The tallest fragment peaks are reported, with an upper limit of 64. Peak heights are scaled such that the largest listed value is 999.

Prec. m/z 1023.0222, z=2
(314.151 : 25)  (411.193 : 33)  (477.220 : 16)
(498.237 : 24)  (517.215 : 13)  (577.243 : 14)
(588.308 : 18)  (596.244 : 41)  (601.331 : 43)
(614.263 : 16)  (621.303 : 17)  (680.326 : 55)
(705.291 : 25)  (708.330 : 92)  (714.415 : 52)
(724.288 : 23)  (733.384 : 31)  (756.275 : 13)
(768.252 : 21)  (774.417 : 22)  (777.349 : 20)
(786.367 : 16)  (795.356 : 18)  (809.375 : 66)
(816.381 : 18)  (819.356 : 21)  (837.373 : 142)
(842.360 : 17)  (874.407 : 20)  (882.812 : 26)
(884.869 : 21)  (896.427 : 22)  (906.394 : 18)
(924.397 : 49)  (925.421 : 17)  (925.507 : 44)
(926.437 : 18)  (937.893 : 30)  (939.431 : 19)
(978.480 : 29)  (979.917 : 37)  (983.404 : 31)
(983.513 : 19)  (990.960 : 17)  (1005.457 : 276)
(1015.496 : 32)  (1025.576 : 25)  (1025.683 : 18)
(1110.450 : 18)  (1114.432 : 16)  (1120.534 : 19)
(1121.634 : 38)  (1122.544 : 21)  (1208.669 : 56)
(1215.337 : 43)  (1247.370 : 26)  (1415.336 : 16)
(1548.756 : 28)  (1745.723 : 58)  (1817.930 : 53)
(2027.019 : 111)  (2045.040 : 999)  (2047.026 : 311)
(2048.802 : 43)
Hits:
1. LDHNDLESVPPNLPESLR (confidence 90%)
Mods: none
Formula: C88H141N25O31
Matched intensity: 55%
Cleavages seen: 6 of 17
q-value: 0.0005
Protein match: Mimecan (Ogn, Q62000)
Position in protein: 220-237
Cleavage: one end was not made by the enzyme
Ion assignments:
577.24 → b5-H2O
601.33 → y5
708.33 → b6
714.42 → y6
774.42 → y14-H2O²⁺
809.38 → a7
819.36 → b7-H2O
837.37 → b7
906.39 → b8-H2O
924.40 → b8
925.51 → y8
1005.46 → b9-H2O
1120.53 → b10
1121.63 → y10
1208.67 → y11
2045.04 → p

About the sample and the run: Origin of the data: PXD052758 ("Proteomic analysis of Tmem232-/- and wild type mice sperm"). The sample was taken from Mus musculus. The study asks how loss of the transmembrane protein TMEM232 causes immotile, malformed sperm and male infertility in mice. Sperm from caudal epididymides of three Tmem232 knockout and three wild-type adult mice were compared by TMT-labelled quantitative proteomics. Recorded for this sample: material: sperm from caudal epididymis; time: 8 weeks old; multiplexed genotypes: Tmem232 knockout and wild type. Enzyme used for proteolysis: trypsin. The mass spectrometer was timsTOF Pro. Fragment m/z values are singly charged equivalents where a charge could be assigned, and as recorded otherwise.